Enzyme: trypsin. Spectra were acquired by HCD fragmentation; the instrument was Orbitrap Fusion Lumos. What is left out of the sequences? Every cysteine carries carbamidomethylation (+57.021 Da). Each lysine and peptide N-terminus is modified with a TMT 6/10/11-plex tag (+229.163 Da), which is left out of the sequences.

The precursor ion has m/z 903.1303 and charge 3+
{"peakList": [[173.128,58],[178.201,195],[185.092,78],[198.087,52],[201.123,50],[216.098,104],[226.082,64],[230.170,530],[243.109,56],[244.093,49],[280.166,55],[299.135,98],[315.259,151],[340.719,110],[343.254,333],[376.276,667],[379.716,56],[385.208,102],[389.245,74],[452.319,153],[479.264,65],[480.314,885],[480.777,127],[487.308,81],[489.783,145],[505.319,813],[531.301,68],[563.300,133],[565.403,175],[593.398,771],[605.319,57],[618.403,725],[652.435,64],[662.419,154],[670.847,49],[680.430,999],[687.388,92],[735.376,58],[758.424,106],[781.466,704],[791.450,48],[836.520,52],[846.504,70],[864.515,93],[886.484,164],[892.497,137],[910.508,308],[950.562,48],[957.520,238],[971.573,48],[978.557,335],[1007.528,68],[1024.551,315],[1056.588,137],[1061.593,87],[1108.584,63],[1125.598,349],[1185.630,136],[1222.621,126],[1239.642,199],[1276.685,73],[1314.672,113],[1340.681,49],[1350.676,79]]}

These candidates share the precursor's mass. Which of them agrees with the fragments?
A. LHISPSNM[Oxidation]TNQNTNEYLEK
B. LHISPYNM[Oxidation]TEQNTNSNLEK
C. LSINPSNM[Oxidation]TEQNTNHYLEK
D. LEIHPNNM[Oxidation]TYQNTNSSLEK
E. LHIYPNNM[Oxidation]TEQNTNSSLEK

Candidate A.

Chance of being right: 0.99
Peak labels:
ion	m/z
b4	680.430
b2	480.314
y2	505.319
b3	593.398
y3	618.403
y4	781.466
y1	376.276
intact tag	230.170
b8	1125.598
b7	978.557
b1	343.254
y6	1024.551
y5	910.508
y8	1239.642
a3	565.403
b4-H2O	662.419
a2	452.319
a1	315.259
b7 2+	489.783
y5-H2O	892.497
b8 2+	563.300
b7-H2O 2+	480.777
y8-NH3	1222.621
b4 2+	340.719
internal-TN	216.098
internal-ISPS	385.208
internal-PSN	299.135
b6	864.515
b8-CH4SO	1061.593
y2-H2O	487.308
y9-NH3	1350.676
internal-SP	185.092
b5 2+	389.245
b10-CH4SO	1276.685
b6-H2O	846.504
y6-NH3	1007.528
a4	652.435
internal-NE-H2O	226.082
internal-IS-CO	173.128
internal-NQ	243.109
a6	836.520
internal-TN-H2O	198.087
internal-IS	201.123
b10 2+	670.847
internal-NE	244.093
b10	1340.681
a7	950.562